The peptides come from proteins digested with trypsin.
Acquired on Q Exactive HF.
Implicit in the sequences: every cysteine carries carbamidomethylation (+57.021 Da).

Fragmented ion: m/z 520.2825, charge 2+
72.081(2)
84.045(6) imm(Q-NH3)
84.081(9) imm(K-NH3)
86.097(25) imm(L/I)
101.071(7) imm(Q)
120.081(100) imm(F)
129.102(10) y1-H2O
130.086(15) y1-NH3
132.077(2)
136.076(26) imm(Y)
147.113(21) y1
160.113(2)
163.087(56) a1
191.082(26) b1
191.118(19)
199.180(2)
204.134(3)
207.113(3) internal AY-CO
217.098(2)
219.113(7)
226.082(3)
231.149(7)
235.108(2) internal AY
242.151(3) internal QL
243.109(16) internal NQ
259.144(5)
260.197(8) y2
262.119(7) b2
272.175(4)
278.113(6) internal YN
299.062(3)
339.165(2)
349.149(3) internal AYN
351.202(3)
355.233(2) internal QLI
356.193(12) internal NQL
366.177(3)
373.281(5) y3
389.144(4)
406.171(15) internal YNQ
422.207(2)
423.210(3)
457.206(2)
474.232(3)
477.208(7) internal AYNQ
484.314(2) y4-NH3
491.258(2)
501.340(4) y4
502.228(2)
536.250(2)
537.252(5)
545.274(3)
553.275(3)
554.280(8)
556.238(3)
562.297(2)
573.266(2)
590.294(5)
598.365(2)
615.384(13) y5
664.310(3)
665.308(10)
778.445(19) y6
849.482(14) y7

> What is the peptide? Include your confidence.
(+43.01)-FAYNQLIK (high, 90%)

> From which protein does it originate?
Collagen alpha-2(VI) chain (Col6a2, Q02788), residues 724 to 731.

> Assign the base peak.
For m/z 120.081, the assignment is imm(F): the immonium ion of phenylalanine.

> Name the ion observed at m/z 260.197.
The signal at m/z 260.197 is annotated y2: the last 2 residues (IK), charge 1+.

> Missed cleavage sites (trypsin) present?
Count: 0.